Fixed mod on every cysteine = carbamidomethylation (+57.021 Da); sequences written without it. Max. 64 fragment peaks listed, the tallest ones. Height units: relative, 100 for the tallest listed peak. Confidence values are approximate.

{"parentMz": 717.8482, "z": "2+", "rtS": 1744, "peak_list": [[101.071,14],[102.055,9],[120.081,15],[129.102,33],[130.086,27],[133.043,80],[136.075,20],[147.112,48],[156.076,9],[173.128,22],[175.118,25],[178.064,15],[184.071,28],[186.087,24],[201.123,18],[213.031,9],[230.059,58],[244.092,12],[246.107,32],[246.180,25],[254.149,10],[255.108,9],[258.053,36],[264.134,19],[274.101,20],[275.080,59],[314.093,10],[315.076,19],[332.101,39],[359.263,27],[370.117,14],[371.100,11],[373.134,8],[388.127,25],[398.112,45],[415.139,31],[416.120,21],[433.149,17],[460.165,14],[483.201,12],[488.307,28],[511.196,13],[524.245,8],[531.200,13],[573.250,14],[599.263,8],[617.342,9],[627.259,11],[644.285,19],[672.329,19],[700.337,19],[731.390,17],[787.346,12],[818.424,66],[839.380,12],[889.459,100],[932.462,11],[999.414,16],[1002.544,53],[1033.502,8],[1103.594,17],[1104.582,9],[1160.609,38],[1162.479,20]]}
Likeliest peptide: CNGTLASNEELVK - near certain, 99%
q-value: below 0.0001; Taxon: Phaeodactylum tricornutum; Neutral mass: 1433.682 Da; Residues the ladder does not order: C1-N2
Matched peaks: 102.055 is immonium E, 129.102 is y(1)-H2O, 130.086 is y(1)-NH3, 133.043 is a(1), 147.112 is y(1), 244.092 is internal-NE, 246.180 is y(2), 258.053 is b(2)-NH3, 275.080 is b(2), 314.093 is b(3)-H2O, 315.076 is b(3)-NH3, 332.101 is b(3), 359.263 is y(3), 373.134 is internal-NEE, 415.139 is b(4)-H2O, 416.120 is b(4)-NH3, 433.149 is b(4), 460.165 is internal-SNEE, 488.307 is y(4), 599.263 is b(6)-H2O, 617.342 is y(5), 731.390 is y(6), 818.424 is y(7), 889.459 is y(8), 1002.544 is y(9), 1103.594 is y(10), 1160.609 is y(11)

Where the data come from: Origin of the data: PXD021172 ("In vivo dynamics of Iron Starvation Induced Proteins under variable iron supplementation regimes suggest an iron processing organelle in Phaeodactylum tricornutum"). The specimen is from Phaeodactylum tricornutum. Experimental condition: material: cells. The proteins were cleaved with trypsin. Acquired on Q Exactive Plus.